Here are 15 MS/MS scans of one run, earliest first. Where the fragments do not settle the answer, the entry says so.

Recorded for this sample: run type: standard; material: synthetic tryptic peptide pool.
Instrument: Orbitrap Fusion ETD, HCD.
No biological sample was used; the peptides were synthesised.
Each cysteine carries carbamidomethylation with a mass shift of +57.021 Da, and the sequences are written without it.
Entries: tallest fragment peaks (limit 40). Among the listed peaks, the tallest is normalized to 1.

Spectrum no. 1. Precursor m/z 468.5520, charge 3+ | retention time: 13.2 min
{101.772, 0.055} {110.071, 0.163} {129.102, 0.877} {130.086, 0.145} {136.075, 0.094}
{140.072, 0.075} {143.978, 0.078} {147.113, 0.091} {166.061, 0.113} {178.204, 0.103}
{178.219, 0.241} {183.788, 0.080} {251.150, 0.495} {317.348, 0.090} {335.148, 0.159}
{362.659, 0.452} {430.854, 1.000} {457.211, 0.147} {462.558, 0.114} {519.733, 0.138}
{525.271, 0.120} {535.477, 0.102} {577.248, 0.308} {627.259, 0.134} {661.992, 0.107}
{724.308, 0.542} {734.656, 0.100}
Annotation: 335.148 -> y2 +CR; 627.259 -> y4 +YE; 724.308 -> y5 +P; 362.659 -> y5++; 519.733 -> y8++ +GEK; 577.248 -> y9++ +N(+0.98); 430.854 -> y10+++ +H; 251.150 -> b2 +LH; 110.071 -> immonium H; 136.075 -> immonium Y
Leading candidate: LHN(+0.98)GEKPYECR, 90%

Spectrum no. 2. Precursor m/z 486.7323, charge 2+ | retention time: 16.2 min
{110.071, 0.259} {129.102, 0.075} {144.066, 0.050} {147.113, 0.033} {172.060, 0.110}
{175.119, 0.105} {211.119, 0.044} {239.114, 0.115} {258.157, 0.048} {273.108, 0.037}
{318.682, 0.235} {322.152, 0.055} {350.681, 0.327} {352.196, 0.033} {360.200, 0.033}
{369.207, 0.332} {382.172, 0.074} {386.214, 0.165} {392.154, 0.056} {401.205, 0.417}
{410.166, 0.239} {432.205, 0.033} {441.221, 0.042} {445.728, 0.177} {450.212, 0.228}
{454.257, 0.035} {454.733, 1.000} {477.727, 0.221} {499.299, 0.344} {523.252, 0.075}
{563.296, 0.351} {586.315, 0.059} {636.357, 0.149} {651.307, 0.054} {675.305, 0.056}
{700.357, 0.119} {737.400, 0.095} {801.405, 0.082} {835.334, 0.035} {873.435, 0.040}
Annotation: 175.119 -> y1 +R; 322.152 -> y2 +M(+15.99); 450.212 -> y3 +Q; 563.296 -> y4 +L; 700.357 -> y5 +H; 350.681 -> y5++; 801.405 -> y6 +T; 401.205 -> y6++; 172.060 -> b1 +(+42.01)-E; 273.108 -> b2 +T; 410.166 -> b3 +H; 523.252 -> b4 +L; 651.307 -> b5 +Q; 258.157 -> y2-CH4SO; 386.214 -> y3-CH4SO; 432.205 -> y3-H2O; 499.299 -> y4-CH4SO; 636.357 -> y5-CH4SO; 318.682 -> y5-CH4SO++; 737.400 -> y6-CH4SO; 369.207 -> y6-CH4SO++; 392.154 -> b3-H2O; 144.066 -> a1; 382.172 -> a3; 454.733 -> p-CH4SO++; 477.727 -> p-H2O++; 211.119 -> internal TH-CO; 239.114 -> internal TH; 352.196 -> internal THL; 110.071 -> immonium H
Leading candidate: (+42.01)-ETHLQM(+15.99)R, 90%

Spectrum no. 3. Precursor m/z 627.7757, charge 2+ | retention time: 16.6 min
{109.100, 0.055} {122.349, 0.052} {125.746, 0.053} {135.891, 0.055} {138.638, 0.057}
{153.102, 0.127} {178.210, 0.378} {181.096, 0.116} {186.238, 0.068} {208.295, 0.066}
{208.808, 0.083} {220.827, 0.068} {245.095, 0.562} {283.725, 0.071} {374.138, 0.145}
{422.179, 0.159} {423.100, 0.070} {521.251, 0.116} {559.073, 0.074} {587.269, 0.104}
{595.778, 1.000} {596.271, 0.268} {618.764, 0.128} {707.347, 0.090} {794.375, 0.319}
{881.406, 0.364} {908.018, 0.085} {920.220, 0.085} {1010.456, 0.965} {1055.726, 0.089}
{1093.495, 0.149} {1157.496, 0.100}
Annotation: 422.179 -> y3 +SCR; 521.251 -> y4 +V; 707.347 -> y6 +SV; 794.375 -> y7 +S; 881.406 -> y8 +S; 1010.456 -> y9 +E; 1157.496 -> y10 +M(+15.99); 245.095 -> b2 +PM(+15.99); 374.138 -> b3 +E; 1093.495 -> y10-CH4SO; 181.096 -> b2-CH4SO; 595.778 -> p-CH4SO++; 618.764 -> p-H2O++
Leading candidate: PM(+15.99)ESSSVVSCR, 99%

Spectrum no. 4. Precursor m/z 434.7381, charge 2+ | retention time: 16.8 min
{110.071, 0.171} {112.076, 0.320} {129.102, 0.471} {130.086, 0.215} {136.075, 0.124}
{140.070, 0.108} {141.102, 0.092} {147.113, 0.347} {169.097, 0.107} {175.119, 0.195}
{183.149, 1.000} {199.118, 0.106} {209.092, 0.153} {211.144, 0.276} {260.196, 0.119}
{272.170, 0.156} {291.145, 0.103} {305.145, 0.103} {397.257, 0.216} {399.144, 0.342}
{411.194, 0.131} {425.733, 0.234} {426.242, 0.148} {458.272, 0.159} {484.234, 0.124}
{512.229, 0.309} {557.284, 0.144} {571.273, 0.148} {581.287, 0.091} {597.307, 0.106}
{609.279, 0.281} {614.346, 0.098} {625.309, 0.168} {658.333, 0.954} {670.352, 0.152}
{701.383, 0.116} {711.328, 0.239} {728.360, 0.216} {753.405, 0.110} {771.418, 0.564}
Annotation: 147.113 -> y1 +K; 260.196 -> y2 +I; 397.257 -> y3 +H; 557.284 -> y4 +C; 658.333 -> y5 +T; 771.418 -> y6 +L; 211.144 -> b2 +PL; 609.279 -> b5 +TCH; 305.145 -> b5++; 129.102 -> y1-H2O; 130.086 -> y1-NH3; 753.405 -> y6-H2O; 183.149 -> a2; 581.287 -> a5; 425.733 -> p-H2O++; 399.144 -> internal TCH; 512.229 -> internal LTCH; 110.071 -> immonium H
Leading candidate: PLTCHIK, 99%

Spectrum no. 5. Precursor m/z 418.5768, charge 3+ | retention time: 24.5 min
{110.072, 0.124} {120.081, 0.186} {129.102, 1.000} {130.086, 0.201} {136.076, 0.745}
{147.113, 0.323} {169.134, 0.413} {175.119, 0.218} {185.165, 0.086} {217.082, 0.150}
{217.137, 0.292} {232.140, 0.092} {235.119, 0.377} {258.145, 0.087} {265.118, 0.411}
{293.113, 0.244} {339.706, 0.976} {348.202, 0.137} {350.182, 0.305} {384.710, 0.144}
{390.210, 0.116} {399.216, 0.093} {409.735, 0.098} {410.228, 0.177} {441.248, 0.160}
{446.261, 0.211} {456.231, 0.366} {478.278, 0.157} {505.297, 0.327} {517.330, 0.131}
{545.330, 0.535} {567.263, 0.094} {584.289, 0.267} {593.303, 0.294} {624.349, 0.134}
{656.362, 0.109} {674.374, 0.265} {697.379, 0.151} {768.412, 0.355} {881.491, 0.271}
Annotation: 175.119 -> y1 +R; 399.216 -> y3 +HS; 456.231 -> y4 +G; 584.289 -> y5 +Q; 697.379 -> y6 +L; 768.412 -> y7 +A; 384.710 -> y7++; 881.491 -> y8 +L; 441.248 -> y8++; 505.297 -> y9++ +K; 567.263 -> y5-NH3; 217.137 -> a2; 110.072 -> immonium H
Leading candidate: LMKLALQGHSR, 99%

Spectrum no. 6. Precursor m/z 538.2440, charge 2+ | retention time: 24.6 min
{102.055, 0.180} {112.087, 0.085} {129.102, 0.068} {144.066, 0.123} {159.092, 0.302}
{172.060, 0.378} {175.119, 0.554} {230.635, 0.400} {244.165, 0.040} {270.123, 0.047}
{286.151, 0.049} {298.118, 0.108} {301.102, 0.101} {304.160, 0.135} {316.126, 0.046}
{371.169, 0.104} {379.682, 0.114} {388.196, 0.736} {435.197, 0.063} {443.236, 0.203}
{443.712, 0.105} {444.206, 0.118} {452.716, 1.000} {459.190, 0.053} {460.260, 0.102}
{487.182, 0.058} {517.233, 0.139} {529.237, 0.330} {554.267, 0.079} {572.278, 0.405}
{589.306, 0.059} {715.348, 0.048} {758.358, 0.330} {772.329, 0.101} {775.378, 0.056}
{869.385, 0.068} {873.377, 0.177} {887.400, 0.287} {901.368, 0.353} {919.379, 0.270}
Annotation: 175.119 -> y1 +R; 304.160 -> y2 +E; 460.260 -> y3 +R; 589.306 -> y4 +E; 775.378 -> y5 +W; 388.196 -> y5++; 452.716 -> y6++ +E; 172.060 -> b1 +(+42.01)-E; 301.102 -> b2 +E; 487.182 -> b3 +W; 772.329 -> b5 +ER; 901.368 -> b6 +E; 286.151 -> y2-H2O; 443.236 -> y3-NH3; 572.278 -> y4-NH3; 758.358 -> y5-NH3; 379.682 -> y5-NH3++; 887.400 -> y6-NH3; 443.712 -> y6-H2O++; 444.206 -> y6-NH3++; 144.066 -> a1; 459.190 -> a3; 873.377 -> a6; 529.237 -> p-H2O++; 298.118 -> internal EW-H2O; 316.126 -> internal EW; 102.055 -> immonium E; 112.087 -> immonium R-NH3; 159.092 -> immonium W
Leading candidate: (+42.01)-EEWERER, 90%

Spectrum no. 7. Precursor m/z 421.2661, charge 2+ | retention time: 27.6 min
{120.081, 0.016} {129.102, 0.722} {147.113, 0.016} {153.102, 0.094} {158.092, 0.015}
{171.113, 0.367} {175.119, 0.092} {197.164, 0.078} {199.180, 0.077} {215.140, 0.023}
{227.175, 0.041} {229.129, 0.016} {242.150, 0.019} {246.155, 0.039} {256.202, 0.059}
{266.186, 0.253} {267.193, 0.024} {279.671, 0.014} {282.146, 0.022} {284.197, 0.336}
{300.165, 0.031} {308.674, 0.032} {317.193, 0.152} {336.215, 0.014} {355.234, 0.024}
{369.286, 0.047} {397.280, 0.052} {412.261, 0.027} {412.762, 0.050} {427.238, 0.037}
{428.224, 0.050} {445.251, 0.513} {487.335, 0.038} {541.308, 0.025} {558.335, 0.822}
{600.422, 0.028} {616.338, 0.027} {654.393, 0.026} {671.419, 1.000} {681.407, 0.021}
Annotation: 175.119 -> y1 +R; 246.155 -> y2 +A; 317.193 -> y3 +A; 445.251 -> y4 +Q; 558.335 -> y5 +L; 279.671 -> y5++; 671.419 -> y6 +L; 336.215 -> y6++; 171.113 -> b1 +(+42.01)-K; 284.197 -> b2 +L; 397.280 -> b3 +L; 158.092 -> y1-NH3; 229.129 -> y2-NH3; 300.165 -> y3-NH3; 427.238 -> y4-H2O; 428.224 -> y4-NH3; 541.308 -> y5-NH3; 654.393 -> y6-NH3; 266.186 -> b2-H2O; 256.202 -> a2; 369.286 -> a3; 412.261 -> p-H2O++; 199.180 -> internal LL-CO; 227.175 -> internal LL; 242.150 -> internal LQ; 355.234 -> internal LLQ
Leading candidate: (+42.01)-KLLQAAR, 90%

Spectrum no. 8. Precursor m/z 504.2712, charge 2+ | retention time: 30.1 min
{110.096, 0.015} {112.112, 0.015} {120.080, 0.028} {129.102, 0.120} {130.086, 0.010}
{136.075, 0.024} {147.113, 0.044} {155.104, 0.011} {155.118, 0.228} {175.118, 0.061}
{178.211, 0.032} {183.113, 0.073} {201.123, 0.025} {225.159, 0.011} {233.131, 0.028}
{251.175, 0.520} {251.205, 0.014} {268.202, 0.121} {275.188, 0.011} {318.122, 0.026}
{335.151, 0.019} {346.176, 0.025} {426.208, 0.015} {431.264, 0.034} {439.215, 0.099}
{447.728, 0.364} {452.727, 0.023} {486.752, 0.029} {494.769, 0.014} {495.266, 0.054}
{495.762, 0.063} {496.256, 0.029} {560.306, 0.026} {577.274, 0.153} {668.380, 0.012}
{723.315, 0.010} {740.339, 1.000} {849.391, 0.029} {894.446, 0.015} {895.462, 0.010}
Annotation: none
Leading candidate: no confident match

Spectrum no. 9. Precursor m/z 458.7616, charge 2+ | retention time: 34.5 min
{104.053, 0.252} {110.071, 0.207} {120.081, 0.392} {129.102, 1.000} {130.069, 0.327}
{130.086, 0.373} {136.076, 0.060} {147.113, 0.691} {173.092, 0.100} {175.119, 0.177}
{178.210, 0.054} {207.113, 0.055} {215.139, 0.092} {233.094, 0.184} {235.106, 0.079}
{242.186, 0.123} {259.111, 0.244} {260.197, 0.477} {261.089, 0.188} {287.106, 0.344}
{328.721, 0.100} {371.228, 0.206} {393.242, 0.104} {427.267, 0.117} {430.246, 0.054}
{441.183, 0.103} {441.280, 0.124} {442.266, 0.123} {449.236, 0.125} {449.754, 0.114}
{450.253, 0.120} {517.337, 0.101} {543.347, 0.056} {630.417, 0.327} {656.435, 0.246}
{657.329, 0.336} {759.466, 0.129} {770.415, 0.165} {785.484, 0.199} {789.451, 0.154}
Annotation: none
Leading candidate: no peptide assigned

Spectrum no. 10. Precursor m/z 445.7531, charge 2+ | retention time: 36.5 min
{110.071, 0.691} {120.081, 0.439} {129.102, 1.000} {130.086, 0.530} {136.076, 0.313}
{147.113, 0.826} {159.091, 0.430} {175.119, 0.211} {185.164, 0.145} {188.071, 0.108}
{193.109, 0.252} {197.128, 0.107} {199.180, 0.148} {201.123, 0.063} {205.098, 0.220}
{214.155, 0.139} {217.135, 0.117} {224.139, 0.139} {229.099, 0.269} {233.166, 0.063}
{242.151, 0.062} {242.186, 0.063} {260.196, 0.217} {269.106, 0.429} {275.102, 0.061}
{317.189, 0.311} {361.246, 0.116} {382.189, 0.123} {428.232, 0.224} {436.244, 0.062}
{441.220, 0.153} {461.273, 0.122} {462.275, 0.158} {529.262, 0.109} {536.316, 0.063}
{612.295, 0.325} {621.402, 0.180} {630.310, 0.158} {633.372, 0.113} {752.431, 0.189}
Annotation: 147.113 -> y1 +K; 260.196 -> y2 +I; 361.246 -> y3 +T; 621.402 -> y5 +LF; 752.431 -> y6 +M; 269.106 -> b2 +HM; 382.189 -> b3 +L; 529.262 -> b4 +F; 630.310 -> b5 +T; 129.102 -> y1-H2O; 130.086 -> y1-NH3; 242.186 -> y2-H2O; 612.295 -> b5-H2O; 436.244 -> p-H2O++; 110.071 -> immonium H; 120.081 -> immonium F
Leading candidate: HMLFTIK isolated at M+1, 99%

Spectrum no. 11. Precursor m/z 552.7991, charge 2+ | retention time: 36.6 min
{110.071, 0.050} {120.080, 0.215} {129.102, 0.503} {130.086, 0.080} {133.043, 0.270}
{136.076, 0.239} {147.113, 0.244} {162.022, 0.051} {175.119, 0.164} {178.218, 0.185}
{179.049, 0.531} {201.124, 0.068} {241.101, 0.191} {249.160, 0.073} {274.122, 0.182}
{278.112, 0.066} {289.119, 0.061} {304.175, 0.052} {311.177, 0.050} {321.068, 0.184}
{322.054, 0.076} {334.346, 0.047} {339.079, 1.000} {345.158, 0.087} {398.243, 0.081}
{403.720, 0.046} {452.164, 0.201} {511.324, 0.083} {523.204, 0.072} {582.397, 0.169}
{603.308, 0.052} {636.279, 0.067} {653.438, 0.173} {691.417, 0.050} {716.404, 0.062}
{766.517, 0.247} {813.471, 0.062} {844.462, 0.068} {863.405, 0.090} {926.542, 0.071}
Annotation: 179.049 -> y1 +C; 339.079 -> y2 +C; 452.164 -> y3 +L; 523.204 -> y4 +A; 636.279 -> y5 +L; 582.397 -> b5; 653.438 -> b6 +A; 766.517 -> b7 +L; 926.542 -> b8 +C; 321.068 -> y2-H2O; 274.122 -> internal LC; 345.158 -> internal ALC; 133.043 -> immonium C(cam)
Leading candidate: VKQLLALCC, 98%

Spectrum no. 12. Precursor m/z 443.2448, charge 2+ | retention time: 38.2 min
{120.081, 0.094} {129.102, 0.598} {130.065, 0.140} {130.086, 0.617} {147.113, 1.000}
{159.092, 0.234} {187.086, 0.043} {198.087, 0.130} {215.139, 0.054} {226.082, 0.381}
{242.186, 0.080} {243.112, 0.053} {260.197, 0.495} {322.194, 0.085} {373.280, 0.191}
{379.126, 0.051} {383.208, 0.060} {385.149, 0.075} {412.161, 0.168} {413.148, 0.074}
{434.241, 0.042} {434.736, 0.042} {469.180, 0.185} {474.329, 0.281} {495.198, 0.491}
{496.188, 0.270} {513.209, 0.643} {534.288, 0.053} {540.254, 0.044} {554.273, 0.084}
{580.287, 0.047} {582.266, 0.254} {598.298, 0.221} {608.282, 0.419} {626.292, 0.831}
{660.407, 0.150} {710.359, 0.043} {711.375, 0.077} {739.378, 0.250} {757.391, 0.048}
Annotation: 147.113 -> y1 +K; 260.197 -> y2 +L; 373.280 -> y3 +L; 474.329 -> y4 +T; 660.407 -> y5 +W; 226.082 -> b2 +QD(-18.01); 412.161 -> b3 +W; 513.209 -> b4 +T; 626.292 -> b5 +L; 739.378 -> b6 +L; 129.102 -> y1-H2O; 130.086 -> y1-NH3; 242.186 -> y2-H2O; 322.194 -> y5-NH3++; 495.198 -> b4-H2O; 608.282 -> b5-H2O; 198.087 -> a2; 598.298 -> a5; 434.241 -> p-H2O++; 434.736 -> p-NH3++; 215.139 -> internal TL; 385.149 -> internal D(-18.01)WT; 159.092 -> immonium W
Leading candidate: QD(-18.01)WTLLK, 85%

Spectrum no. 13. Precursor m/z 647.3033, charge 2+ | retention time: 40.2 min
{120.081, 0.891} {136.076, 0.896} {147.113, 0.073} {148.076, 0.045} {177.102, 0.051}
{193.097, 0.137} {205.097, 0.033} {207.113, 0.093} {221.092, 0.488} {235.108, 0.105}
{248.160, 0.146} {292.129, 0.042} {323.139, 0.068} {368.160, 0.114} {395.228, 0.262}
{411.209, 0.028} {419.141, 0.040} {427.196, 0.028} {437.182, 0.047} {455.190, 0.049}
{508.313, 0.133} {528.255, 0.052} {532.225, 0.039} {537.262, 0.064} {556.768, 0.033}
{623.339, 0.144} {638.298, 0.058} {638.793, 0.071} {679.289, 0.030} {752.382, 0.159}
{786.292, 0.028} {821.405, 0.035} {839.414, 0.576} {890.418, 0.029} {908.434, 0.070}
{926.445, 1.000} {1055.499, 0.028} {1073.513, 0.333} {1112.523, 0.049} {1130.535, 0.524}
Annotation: none
Leading candidate: no reliable match

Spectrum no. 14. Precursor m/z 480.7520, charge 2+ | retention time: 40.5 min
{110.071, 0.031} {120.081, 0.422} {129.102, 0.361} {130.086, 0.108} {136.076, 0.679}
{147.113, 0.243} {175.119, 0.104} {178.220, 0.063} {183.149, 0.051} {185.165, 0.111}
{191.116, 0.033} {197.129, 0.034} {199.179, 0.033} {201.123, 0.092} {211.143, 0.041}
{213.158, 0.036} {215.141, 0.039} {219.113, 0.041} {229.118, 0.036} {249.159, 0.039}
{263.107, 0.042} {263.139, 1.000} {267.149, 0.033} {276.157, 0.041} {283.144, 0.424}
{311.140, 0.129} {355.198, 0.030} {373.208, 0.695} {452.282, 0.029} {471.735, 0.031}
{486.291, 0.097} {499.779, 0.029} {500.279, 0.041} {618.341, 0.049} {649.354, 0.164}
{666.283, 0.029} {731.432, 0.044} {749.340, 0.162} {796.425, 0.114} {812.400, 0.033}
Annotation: 147.113 -> y1 +K; 276.157 -> y2 +E; 373.208 -> y3 +P; 486.291 -> y4 +I; 649.354 -> y5 +Y; 796.425 -> y6 +F; 311.140 -> b2 +YF; 129.102 -> y1-H2O; 130.086 -> y1-NH3; 355.198 -> y3-H2O; 283.144 -> a2; 471.735 -> p-NH3++; 183.149 -> internal IP-CO; 211.143 -> internal IP; 120.081 -> immonium F; 136.076 -> immonium Y
Leading candidate: YFYIPEK isolated at M+1, 90%

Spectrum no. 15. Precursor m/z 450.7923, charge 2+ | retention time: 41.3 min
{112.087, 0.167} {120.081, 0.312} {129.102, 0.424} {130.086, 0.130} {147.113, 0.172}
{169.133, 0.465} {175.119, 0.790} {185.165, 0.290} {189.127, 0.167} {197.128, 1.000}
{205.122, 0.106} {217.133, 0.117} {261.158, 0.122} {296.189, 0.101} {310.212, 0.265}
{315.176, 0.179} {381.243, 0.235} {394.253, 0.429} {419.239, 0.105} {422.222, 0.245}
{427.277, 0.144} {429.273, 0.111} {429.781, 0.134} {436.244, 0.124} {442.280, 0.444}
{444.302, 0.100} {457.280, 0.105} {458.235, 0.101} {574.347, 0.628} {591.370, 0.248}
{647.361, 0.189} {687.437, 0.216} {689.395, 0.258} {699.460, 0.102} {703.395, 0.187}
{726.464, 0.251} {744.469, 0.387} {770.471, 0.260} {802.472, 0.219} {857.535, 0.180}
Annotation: 175.119 -> y1 +R; 444.302 -> y3 +LR; 591.370 -> y4 +F; 296.189 -> y4++; 381.243 -> y6++ +GI; 197.128 -> b2 +(+26.02)-LG; 310.212 -> b3 +I; 457.280 -> b4 +F; 726.464 -> b6 +LR; 427.277 -> y3-NH3; 574.347 -> y4-NH3; 687.437 -> y5-NH3; 169.133 -> a2; 442.280 -> p-NH3++; 261.158 -> internal IF; 112.087 -> immonium R-NH3; 120.081 -> immonium F
Leading candidate: (+26.02)-LGIFLRR, 45%